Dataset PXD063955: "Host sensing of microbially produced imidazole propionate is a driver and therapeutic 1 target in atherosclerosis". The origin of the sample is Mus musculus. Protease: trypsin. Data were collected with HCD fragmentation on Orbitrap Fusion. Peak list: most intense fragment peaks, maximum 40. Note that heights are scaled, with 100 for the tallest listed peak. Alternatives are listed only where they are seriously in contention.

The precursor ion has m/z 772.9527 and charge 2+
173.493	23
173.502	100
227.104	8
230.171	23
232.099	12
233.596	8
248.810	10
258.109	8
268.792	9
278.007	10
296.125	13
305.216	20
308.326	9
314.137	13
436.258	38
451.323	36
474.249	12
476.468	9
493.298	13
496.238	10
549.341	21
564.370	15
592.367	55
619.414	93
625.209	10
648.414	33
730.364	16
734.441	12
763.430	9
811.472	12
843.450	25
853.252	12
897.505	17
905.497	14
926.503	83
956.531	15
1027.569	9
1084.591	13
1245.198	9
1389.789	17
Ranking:
  [TMTpro]-MLVYDPAK[TMTpro] (confident, 99%)
Modifications: a TMTpro tag on the N-terminus and a TMTpro tag on K8
Formula: C59[13C]14H119N11[15N]4O18S
Theoretical neutral mass: 1543.8929 Da
Matched intensity: 42%
Cleavages seen: 6 of 7
Residues the ladder does not order: P6-A7
Peak identities:
173.493	23 <?>
173.502	100 <?>
227.104	8 <?>
230.171	23 <?>
232.099	12 <?>
233.596	8 <?>
248.810	10 <?>
258.109	8 <?>
268.792	9 <?>
278.007	10 <?>
296.125	13 <?>
305.216	20 <intact tag>
308.326	9 <?>
314.137	13 <?>
436.258	38 <b1>
451.323	36 <y1>
474.249	12 <?>
476.468	9 <?>
493.298	13 <?>
496.238	10 <?>
549.341	21 <b2>
564.370	15 <?>
592.367	55 <?>
619.414	93 <y3>
625.209	10 <?>
648.414	33 <b3>
730.364	16 <?>
734.441	12 <y4>
763.430	9 <?>
811.472	12 <b4>
843.450	25 <?>
853.252	12 <?>
897.505	17 <y5>
905.497	14 <?>
926.503	83 <b5>
956.531	15 <?>
1027.569	9 <?>
1084.591	13 <?>
1245.198	9 <?>
1389.789	17 <?>
Apparently also in the isolation window: [TMTpro]-STVPESVTQQILQQNQGR, charge 3, m/z 773.09; its peaks: b2 493.298, b3 592.367, y6 730.364, y7 843.450, b6 905.497, y8 956.531, y9 1084.591